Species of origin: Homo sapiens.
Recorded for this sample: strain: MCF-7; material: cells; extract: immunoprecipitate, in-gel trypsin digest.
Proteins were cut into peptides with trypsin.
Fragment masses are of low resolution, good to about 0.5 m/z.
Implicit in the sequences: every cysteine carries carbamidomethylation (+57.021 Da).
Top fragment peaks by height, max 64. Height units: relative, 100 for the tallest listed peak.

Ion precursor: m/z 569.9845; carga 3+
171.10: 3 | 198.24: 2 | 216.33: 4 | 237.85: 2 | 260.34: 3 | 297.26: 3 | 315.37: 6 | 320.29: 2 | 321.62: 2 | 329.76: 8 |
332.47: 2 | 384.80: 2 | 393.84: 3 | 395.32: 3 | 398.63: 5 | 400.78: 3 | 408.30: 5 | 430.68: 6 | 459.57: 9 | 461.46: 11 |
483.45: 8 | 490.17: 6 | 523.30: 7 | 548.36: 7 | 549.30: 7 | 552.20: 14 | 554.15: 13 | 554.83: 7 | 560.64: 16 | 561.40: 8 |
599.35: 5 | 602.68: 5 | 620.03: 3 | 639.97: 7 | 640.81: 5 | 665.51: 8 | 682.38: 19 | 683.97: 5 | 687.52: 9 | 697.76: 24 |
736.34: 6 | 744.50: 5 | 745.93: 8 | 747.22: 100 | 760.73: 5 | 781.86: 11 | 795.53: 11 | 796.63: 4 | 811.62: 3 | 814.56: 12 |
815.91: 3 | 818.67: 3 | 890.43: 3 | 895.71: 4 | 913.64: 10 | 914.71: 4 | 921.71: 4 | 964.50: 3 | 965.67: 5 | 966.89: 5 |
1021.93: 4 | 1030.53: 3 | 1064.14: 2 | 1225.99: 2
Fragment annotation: y5 = 554.15, y6 +Q = 682.38, y7 +L = 795.53, y9 +AV = 965.67, y12^2 +E(me)AV = 639.97, y13^2 +D = 697.76, y14^2 +V = 747.22, b2 +SK = 216.33, b3 +V = 315.37, b8 = 814.56, b9 +V = 913.64, b12 +LQA = 1225.99, b14^2 +HQ = 745.93, b15^2 +A = 781.86, y6-NH3 = 665.51, y13-H2O^3 = 459.57, b2-H2O = 198.24, b3-H2O = 297.26, y4 or y9^2 = 483.45, y7 iso1 = 796.63, b9 iso1 = 914.71
Candidate peptides:
  SKVDE(me)AVAVLQAHQAK	0.85
Modified residues: methylation on E5
Calculated mass: 1706.9315 Da
Cleavages seen: 11 of 15
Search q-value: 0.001
Residues the ladder does not order: S1-K2, E5-V7, H13-Q14